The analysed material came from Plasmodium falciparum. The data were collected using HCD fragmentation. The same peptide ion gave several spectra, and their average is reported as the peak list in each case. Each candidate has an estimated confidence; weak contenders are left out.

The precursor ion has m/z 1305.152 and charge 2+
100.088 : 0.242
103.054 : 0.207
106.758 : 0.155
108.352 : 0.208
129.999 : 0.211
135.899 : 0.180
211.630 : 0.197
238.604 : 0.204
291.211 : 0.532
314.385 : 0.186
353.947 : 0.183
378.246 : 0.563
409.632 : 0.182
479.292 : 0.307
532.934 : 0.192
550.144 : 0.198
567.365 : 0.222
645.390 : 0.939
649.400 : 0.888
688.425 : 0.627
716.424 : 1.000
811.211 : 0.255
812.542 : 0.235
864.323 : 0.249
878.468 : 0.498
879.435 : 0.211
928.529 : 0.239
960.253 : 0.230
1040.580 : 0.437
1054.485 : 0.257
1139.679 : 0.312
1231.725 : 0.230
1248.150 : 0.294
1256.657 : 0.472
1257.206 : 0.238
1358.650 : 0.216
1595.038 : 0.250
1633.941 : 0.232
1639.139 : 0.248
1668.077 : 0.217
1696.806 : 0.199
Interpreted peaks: [(291.211, "y1+"), (378.246, "y2+"), (479.292, "y3+"), (645.390, "b3+"), (649.400, "y5+"), (688.425, "a4+"), (716.424, "b4+"), (878.468, "y7+"), (1040.580, "b7+"), (1139.679, "b8+")]
Possible peptides: {"(+144.10)-K(+144.10)NNAPNLVFYS(+79.97)DNDGLTSK(+144.10)": "probable, 90%", "(+144.10)-K(+144.10)NNAPNLVFY(+79.97)SDNDGLTSK(+144.10)": "outside chance, 5%"}
Modified residues: an iTRAQ 4-plex tag on the N-terminus, an iTRAQ 4-plex tag on K1, phosphorylation on S11 and an iTRAQ 4-plex tag on K19
Monoisotopic mass: 2608.2900 Da
Matched intensity: 46%
Backbone bonds with an ion: 9 of 18
Taxon: Plasmodium falciparum
Order not shown by the fragments: K1-N3, P5-L7, F9-D12, N13-D14, G15-L16